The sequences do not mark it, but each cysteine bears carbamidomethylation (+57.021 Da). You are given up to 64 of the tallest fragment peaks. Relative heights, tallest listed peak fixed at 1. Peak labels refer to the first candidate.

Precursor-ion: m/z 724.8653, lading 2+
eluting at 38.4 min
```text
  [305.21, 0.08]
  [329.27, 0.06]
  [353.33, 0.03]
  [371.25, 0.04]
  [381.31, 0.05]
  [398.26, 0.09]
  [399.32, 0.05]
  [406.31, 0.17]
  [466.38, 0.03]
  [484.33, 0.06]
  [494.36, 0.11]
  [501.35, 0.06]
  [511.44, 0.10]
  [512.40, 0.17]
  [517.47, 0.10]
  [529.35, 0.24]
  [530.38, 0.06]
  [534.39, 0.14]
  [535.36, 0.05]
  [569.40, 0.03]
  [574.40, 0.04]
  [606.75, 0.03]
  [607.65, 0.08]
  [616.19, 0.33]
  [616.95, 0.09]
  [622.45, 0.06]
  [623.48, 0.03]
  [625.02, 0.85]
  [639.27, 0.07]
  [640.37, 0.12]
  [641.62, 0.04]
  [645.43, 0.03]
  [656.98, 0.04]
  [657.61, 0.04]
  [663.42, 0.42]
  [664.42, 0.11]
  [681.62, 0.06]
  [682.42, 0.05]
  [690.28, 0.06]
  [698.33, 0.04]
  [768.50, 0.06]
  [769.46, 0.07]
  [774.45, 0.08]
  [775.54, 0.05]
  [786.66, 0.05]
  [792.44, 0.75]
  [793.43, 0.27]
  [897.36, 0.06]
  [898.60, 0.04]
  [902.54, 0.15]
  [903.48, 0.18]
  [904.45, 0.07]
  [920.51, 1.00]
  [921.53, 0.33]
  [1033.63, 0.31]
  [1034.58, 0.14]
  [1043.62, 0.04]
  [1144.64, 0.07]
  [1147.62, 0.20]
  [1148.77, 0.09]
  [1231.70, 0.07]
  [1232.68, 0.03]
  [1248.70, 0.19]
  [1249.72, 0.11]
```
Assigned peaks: y_3 (305.21), y_4 (406.31), y_5 (534.39), y_6 (663.42), y_7 (792.44), y_8 (920.51), y_9 (1033.63), y_9^2+ (517.47), y_10 (1147.62), y_10^2+ (574.40), y_11 (1248.70), y_11^2+ (625.02), b_5 (529.35), b_9 (1043.62), b_10 (1144.64), y_6-H2O (645.43), y_7-H2O (774.45), y_8-H2O (902.54), y_8-NH3 (903.48), b_4-H2O (398.26), b_5-H2O (511.44), b_5-NH3 (512.40), b_6-NH3 (640.37), b_7-H2O (768.50), b_7-NH3 (769.46), a_5 (501.35), b_5 isotope (530.38), y_5 isotope (535.36), y_6 isotope (664.42), y_7-H2O isotope (775.54), y_7 isotope (793.43), y_8-NH3 isotope (904.45), y_8 isotope (921.53), y_9 isotope (1034.58), y_10 isotope (1148.77), y_11 isotope (1249.72)
Best hit: SITNLQEEQTSAK
Probability: 99%
PTMs: none
Monoisotopic mass: 1447.7155 Da
Mass error: +0.4 ppm
Intensity explained: 80%
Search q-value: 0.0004
Observed mass: 1447.716 Da

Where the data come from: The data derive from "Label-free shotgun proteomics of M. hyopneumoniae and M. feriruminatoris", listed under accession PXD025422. Organisms in this study: Mesomycoplasma hyopneumoniae 232 and Mycoplasma feriruminatoris. Experimental condition: strain: 232; material: cells; medium: Hayflick medium without glucose with 0.5% sodium pyruvate; time: 48 h growth. Proteins were proteolysed with trypsin. Fragmentation by CID; spectra measured on LTQ Orbitrap Velos. Low-resolution MS/MS; allow 0.5 m/z on fragment masses.